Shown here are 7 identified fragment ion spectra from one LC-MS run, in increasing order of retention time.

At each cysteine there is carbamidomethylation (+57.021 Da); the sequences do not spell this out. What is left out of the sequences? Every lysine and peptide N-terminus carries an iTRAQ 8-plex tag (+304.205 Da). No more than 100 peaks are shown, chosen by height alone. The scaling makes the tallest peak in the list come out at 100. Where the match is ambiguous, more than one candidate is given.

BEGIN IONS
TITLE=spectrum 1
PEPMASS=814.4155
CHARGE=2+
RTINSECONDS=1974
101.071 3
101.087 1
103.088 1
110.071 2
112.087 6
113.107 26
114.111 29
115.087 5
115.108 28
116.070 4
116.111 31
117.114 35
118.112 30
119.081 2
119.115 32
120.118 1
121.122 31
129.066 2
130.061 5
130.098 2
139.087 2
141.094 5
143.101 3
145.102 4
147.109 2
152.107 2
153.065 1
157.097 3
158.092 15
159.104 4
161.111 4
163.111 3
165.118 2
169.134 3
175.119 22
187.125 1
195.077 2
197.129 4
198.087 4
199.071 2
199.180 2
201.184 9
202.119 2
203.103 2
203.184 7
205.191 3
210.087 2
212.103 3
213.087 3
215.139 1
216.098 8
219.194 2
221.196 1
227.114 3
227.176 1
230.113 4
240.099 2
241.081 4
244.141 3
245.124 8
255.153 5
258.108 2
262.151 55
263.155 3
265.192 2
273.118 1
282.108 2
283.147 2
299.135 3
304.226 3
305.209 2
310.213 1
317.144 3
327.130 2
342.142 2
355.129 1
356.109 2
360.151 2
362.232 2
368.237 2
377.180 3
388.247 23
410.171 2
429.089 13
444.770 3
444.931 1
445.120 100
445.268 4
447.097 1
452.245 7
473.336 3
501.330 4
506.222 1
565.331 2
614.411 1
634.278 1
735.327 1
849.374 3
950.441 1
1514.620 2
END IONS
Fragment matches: 175.119 is y1 +R | 262.151 is y2 +S | 377.180 is y3 +D | 506.222 is y4 +E | 634.278 is y5 +Q | 735.327 is y6 +T | 849.374 is y7 +N | 452.245 is b1 +M(ox) | 565.331 is b2 +L | 158.092 is y1-NH3 | 244.141 is y2-H2O | 245.124 is y2-NH3 | 360.151 is y3-NH3 | 501.330 is b2-CH4SO | 614.411 is b3-CH4SO | 299.135 is int TNT-H2O | 317.144 is int TNT | 101.071 is immonium Q | 112.087 is immonium R-NH3 | 305.209 is intact tag | 113.107 is reporter | 114.111 is reporter | 115.108 is reporter | 116.111 is reporter | 117.114 is reporter | 118.112 is reporter | 119.115 is reporter | 120.118 is reporter | 121.122 is reporter | 263.155 is y2 iso1
Candidates, best first:
1. M(ox)LLTNTQEDSR	99%

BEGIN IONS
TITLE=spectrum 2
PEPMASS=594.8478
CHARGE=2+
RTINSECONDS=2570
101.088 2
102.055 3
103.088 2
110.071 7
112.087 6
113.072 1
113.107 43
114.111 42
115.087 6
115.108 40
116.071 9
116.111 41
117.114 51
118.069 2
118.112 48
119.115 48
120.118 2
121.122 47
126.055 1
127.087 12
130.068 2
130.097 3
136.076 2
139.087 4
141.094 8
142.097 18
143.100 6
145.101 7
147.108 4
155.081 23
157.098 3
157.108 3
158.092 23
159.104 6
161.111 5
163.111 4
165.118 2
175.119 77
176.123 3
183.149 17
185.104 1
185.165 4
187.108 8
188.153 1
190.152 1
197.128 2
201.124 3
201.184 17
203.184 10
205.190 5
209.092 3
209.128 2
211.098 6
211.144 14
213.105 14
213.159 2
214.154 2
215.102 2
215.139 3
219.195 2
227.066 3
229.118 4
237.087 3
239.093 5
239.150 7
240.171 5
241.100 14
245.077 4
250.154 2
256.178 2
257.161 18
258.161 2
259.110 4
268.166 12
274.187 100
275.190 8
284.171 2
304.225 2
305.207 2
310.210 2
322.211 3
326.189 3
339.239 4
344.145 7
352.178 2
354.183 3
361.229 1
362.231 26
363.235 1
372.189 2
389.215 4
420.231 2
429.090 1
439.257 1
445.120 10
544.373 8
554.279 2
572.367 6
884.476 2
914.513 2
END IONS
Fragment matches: 175.119 is y1 +R | 274.187 is y2 +V | 389.215 is y3 +D | 362.231 is b1 +G | 572.367 is b3 +PL | 157.108 is y1-H2O | 158.092 is y1-NH3 | 256.178 is y2-H2O | 257.161 is y2-NH3 | 372.189 is y3-NH3 | 544.373 is a3 | 183.149 is int PL-CO | 185.165 is int LV-CO | 187.108 is int DV-CO | 201.124 is int VE-CO | 211.144 is int PL | 213.159 is int LV | 215.102 is int DV | 227.066 is int ED-H2O | 229.118 is int VE | 245.077 is int ED | 310.210 is int PLV | 344.145 is int VED | 439.257 is int PLVE | 554.279 is int PLVED | 102.055 is immonium E | 112.087 is immonium R-NH3 | 305.207 is intact tag | 113.107 is reporter | 114.111 is reporter | 115.108 is reporter | 116.111 is reporter | 117.114 is reporter | 118.112 is reporter | 119.115 is reporter | 120.118 is reporter | 121.122 is reporter | 176.123 is y1 iso1 | 258.161 is y2-NH3 iso1 | 275.190 is y2 iso1 | 363.235 is b1 iso1
Candidates, best first:
1. GPLVEDVR	99%

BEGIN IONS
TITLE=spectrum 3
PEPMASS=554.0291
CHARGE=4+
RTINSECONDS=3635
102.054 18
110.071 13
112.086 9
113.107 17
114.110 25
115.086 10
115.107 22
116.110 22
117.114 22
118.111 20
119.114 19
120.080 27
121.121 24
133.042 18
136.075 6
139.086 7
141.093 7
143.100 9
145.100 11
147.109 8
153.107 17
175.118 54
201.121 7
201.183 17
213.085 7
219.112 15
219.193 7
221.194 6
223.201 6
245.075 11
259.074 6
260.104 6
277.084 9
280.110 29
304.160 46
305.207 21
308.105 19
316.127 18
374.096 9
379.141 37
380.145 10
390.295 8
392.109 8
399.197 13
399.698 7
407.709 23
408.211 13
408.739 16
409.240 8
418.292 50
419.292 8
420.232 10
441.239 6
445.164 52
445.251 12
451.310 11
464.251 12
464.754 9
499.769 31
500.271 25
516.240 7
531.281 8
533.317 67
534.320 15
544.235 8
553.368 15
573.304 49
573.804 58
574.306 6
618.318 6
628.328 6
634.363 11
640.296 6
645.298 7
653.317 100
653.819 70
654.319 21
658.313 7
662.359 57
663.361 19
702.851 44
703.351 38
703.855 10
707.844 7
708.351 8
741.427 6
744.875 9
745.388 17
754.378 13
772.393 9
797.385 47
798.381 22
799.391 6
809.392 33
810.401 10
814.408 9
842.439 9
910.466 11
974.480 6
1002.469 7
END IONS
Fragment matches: 175.118 is y1 +R | 304.160 is y2 +E | 814.408 is y6 | 407.709 is y6²⁺ | 464.251 is y7²⁺ +L | 499.769 is y8²⁺ +A | 573.304 is y9²⁺ +F | 653.317 is y10²⁺ +C | 702.851 is y11²⁺ +V | 418.292 is b1 +I | 533.317 is b2 +D | 662.359 is b3 +E | 809.392 is b4 +M(ox) | 797.385 is y6-NH3 | 399.197 is y6-NH3²⁺ | 910.466 is y7-NH3 | 745.388 is b4-CH4SO | 390.295 is a1 | 634.363 is a3 | 219.112 is int FA | 245.075 is int DE | 259.074 is int EM(ox)-H2O | 260.104 is int VC | 277.084 is int EM(ox) | 280.110 is int CF-CO | 308.105 is int CF | 374.096 is int DEM(ox)-H2O | 379.141 is int CFA | 392.109 is int DEM(ox) | 640.296 is int PQREE | 102.054 is immonium E | 112.086 is immonium R-NH3 | 133.042 is immonium C(cam) | 305.207 is intact tag | 113.107 is reporter | 114.110 is reporter | 115.107 is reporter | 116.110 is reporter | 117.114 is reporter | 118.111 is reporter | 119.114 is reporter | 121.121 is reporter | 380.145 is int CFA iso1 | 399.698 is y6-NH3²⁺ iso1 | 408.211 is y6²⁺ iso1 | 419.292 is b1 iso1 | 464.754 is y7²⁺ iso1 | 500.271 is y8²⁺ iso1 | 534.320 is b2 iso1 | 573.804 is y9²⁺ iso1 | 574.306 is y9²⁺ iso2 | 653.819 is y10²⁺ iso1 | 654.319 is y10²⁺ iso2 | 663.361 is b3 iso1 | 703.351 is y11²⁺ iso1 | 703.855 is y11²⁺ iso2 | 798.381 is y6-NH3 iso1 | 799.391 is y6-NH3 iso2 | 810.401 is b4 iso1
Candidates, best first:
1. IDEM(ox)VCFALPQREER	99%

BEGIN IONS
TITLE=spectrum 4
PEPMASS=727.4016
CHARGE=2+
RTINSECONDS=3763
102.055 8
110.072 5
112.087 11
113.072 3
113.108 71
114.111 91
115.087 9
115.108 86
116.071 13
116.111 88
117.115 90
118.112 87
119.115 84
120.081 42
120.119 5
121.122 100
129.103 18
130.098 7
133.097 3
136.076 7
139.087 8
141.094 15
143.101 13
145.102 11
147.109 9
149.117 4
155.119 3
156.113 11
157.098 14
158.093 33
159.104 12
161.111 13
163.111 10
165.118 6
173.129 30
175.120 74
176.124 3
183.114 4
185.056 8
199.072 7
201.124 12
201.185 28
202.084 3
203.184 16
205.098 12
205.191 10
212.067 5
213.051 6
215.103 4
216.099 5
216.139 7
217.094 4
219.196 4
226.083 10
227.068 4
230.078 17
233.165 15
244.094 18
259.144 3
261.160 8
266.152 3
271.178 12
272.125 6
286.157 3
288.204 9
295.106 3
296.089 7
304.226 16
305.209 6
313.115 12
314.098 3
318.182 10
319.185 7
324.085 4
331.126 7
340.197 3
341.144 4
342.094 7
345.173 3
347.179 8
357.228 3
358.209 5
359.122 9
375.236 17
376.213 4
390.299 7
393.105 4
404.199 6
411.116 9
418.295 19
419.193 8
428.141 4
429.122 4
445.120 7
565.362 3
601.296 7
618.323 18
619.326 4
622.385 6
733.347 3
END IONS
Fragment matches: 175.120 is y1 +R | 288.204 is y2 +L | 375.236 is y3 +S | 618.323 is y5 +NE | 733.347 is y6 +D | 418.295 is b1 +L | 565.362 is b2 +F | 622.385 is b3 +G | 158.093 is y1-NH3 | 271.178 is y2-NH3 | 357.228 is y3-H2O | 358.209 is y3-NH3 | 601.296 is y5-NH3 | 390.299 is a1 | 272.125 is int GVD | 313.115 is int NES-H2O | 331.126 is int NES | 359.122 is int DNE | 419.193 is int FGVD | 102.055 is immonium E | 112.087 is immonium R-NH3 | 305.209 is intact tag | 113.108 is reporter | 114.111 is reporter | 115.108 is reporter | 116.111 is reporter | 117.115 is reporter | 118.112 is reporter | 119.115 is reporter | 120.119 is reporter | 121.122 is reporter | 176.124 is y1 iso1 | 619.326 is y5 iso1
Candidates, best first:
1. LFGVDNESLR	99%

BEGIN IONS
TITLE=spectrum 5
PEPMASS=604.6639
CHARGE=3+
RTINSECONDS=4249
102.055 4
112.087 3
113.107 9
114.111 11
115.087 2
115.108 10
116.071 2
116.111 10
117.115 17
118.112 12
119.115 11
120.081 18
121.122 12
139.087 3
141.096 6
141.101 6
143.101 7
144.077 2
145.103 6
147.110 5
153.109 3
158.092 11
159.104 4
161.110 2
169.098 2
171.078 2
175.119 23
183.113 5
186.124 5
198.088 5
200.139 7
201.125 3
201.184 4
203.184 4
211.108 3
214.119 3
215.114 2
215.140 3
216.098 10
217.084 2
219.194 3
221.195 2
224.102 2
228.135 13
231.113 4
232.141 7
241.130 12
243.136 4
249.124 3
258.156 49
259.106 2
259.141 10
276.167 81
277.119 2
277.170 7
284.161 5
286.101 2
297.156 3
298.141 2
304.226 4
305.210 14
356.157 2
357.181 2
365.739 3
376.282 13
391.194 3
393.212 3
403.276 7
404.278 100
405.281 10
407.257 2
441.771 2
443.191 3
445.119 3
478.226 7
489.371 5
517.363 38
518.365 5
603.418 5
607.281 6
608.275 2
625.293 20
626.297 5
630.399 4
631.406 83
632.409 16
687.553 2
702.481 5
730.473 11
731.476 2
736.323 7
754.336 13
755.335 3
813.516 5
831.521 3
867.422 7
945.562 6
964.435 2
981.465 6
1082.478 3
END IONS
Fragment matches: 175.119 is y1 +R | 276.167 is y2 +T | 391.194 is y3 +D | 478.226 is y4 +S | 625.293 is y5 +F | 754.336 is y6 +E | 867.422 is y7 +L | 981.465 is y8 +N | 404.278 is b1 +V | 517.363 is b2 +L | 631.406 is b3 +N | 730.473 is b4 +V | 831.521 is b5 +T | 945.562 is b6 +N | 158.092 is y1-NH3 | 258.156 is y2-H2O | 259.141 is y2-NH3 | 607.281 is y5-H2O | 608.275 is y5-NH3 | 736.323 is y6-H2O | 964.435 is y8-NH3 | 813.516 is b5-H2O | 376.282 is a1 | 489.371 is a2 | 702.481 is a4 | 183.113 is int VT-H2O | 186.124 is int NV-CO | 198.088 is int TN-H2O | 200.139 is int LN-CO | 201.125 is int VT | 214.119 is int NV | 215.140 is int LE-CO | 216.098 is int TN | 217.084 is int DT | 228.135 is int LN | 243.136 is int LE | 249.124 is int EF-CO | 259.106 is int EF-H2O | 277.119 is int EF | 357.181 is int NLE | 102.055 is immonium E | 112.087 is immonium R-NH3 | 305.210 is intact tag | 113.107 is reporter | 114.111 is reporter | 115.108 is reporter | 116.111 is reporter | 117.115 is reporter | 118.112 is reporter | 119.115 is reporter | 121.122 is reporter | 277.170 is y2 iso1 | 405.281 is b1 iso1 | 518.365 is b2 iso1 | 626.297 is y5 iso1 | 632.409 is b3 iso1 | 731.476 is b4 iso1 | 755.335 is y6 iso1
Candidates, best first:
1. VLNVTNLEFSDTR	99%

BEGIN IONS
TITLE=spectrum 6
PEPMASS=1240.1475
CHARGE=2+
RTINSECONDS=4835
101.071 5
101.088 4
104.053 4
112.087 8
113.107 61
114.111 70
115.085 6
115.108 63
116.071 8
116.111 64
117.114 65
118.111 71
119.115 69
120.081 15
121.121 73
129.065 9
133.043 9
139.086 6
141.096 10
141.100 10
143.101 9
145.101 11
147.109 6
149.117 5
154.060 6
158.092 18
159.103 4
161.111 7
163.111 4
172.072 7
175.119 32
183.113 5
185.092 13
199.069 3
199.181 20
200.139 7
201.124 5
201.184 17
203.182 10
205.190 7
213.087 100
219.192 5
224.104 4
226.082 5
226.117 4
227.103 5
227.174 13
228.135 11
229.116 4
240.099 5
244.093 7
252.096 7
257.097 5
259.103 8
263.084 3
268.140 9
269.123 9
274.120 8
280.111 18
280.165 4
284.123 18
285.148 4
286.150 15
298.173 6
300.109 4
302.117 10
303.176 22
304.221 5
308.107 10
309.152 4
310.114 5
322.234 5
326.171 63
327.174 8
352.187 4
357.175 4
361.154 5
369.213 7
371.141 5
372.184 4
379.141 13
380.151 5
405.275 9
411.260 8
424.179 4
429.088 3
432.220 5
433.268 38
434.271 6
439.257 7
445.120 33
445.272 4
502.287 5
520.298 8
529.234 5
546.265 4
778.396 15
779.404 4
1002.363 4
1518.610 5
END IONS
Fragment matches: 175.119 is y1 +R | 303.176 is y2 +Q | 432.220 is y3 +E | 546.265 is y4 +N | 433.268 is b1 +Q | 520.298 is b2 +S | 778.396 is b5 +SGN | 158.092 is y1-NH3 | 286.150 is y2-NH3 | 529.234 is y4-NH3 | 502.287 is b2-H2O | 405.275 is a1 | 101.071 is immonium Q | 112.087 is immonium R-NH3 | 133.043 is immonium C(cam) | 113.107 is reporter | 114.111 is reporter | 115.108 is reporter | 116.111 is reporter | 117.114 is reporter | 118.111 is reporter | 119.115 is reporter | 121.121 is reporter | 434.271 is b1 iso1 | 779.404 is b5 iso1
Candidates, best first:
1. QSSGNLLCFAPDLIINEQR	90%

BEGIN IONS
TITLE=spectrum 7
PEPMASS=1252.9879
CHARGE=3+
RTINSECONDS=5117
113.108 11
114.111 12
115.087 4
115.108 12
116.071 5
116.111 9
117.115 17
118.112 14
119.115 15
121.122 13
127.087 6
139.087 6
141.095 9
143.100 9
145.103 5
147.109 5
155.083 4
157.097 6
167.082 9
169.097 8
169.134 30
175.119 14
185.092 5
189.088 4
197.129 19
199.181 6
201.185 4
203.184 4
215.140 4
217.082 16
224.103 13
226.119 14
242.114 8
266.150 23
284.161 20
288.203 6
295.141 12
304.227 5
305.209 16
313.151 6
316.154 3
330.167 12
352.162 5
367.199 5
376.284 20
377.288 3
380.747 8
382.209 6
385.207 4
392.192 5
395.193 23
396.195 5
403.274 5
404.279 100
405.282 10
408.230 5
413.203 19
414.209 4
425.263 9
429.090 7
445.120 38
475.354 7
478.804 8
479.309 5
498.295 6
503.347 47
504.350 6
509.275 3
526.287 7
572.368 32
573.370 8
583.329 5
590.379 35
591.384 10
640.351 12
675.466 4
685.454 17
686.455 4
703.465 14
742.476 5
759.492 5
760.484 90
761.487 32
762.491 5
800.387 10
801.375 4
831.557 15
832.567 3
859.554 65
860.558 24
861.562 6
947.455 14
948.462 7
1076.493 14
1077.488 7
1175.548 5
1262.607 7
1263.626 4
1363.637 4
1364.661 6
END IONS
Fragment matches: 175.119 is y1 +R | 288.203 is y2 +L | 425.263 is y3 +H | 583.329 is y5 +GT | 640.351 is y6 +G | 800.387 is y7 +C | 947.455 is y8 +F | 1076.493 is y9 +E | 1175.548 is y10 +V | 1262.607 is y11 +S | 1363.637 is y12 +T | 404.279 is b1 +V | 503.347 is b2 +V | 590.379 is b3 +S | 703.465 is b4 +I | 760.484 is b5 +G | 859.554 is b6 +V | 408.230 is y3-NH3 | 509.275 is y4-NH3 | 572.368 is b3-H2O | 685.454 is b4-H2O | 742.476 is b5-H2O | 376.284 is a1 | 475.354 is a2 | 675.466 is a4 | 831.557 is a6 | 127.087 is int GP-CO | 155.083 is int GP | 157.097 is int GV | 167.082 is int PS-H2O | 169.097 is int PA | 169.134 is int VP-CO | 185.092 is int PS | 189.088 is int TS | 197.129 is int VP | 215.140 is int LT | 217.082 is int SE | 224.103 is int PSG-H2O | 226.119 is int GPA | 242.114 is int PSG | 266.150 is int PVS-H2O | 284.161 is int PVS | 313.151 is int SGPA | 316.154 is int VSE | 330.167 is int SEL | 413.203 is int PVSE | 526.287 is int PVSEL | 305.209 is intact tag | 113.108 is reporter | 114.111 is reporter | 115.108 is reporter | 116.111 is reporter | 117.115 is reporter | 118.112 is reporter | 119.115 is reporter | 121.122 is reporter | 377.288 is a1 iso1 | 405.282 is b1 iso1 | 414.209 is int PVSE iso1 | 504.350 is b2 iso1 | 573.370 is b3-H2O iso1 | 591.384 is b3 iso1 | 686.455 is b4-H2O iso1 | 761.487 is b5 iso1 | 762.491 is b5 iso2 | 832.567 is a6 iso1 | 860.558 is b6 iso1 | 861.562 is b6 iso2 | 948.462 is y8 iso1 | 1077.488 is y9 iso1 | 1263.626 is y11 iso1
Candidates, best first:
1. VVSIGVPVSELLDDPSGPAGSLTSVEFCGGTHLR	99%

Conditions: The sample was prepared from Rattus rattus. Digestion: trypsin. Mass spectrometer: LTQ Orbitrap Velos. Fragmentation method: HCD.